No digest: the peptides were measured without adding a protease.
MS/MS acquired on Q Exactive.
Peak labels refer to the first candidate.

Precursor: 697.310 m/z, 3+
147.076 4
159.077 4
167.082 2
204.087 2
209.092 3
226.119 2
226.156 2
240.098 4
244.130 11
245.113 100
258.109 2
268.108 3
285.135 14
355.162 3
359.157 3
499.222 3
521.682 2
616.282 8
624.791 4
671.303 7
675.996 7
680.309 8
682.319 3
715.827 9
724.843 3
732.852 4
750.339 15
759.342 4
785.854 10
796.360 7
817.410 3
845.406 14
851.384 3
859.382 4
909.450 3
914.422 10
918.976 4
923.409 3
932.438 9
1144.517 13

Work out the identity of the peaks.
y2	245.113
y8	859.382
b2	285.135
b6	845.406
b7	932.438
b9	1144.517
b10^2	616.282
b11^2	680.309
b12^2	715.827
b13^2	759.342
b16^2	923.409
y3-H2O	355.162
b7-H2O	914.422
b11-H2O^2	671.303
b13-H2O^2	750.339
b14-H2O^2	785.854
a6	817.410
internal AS	159.077
internal QP	226.119
internal EQ-H2O	240.098
internal EQ	258.109
internal ASAE	359.157

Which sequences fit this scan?
FHQRFESPDSQASAEQPE (confidence 99%)

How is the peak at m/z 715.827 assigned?
m/z 715.827 represents b12^2, namely the first 12 residues (FHQRFESPDSQA), charge 2+.

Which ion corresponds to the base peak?
m/z 245.113 is labelled y2, which refers to the last 2 residues (PE), charge 1+.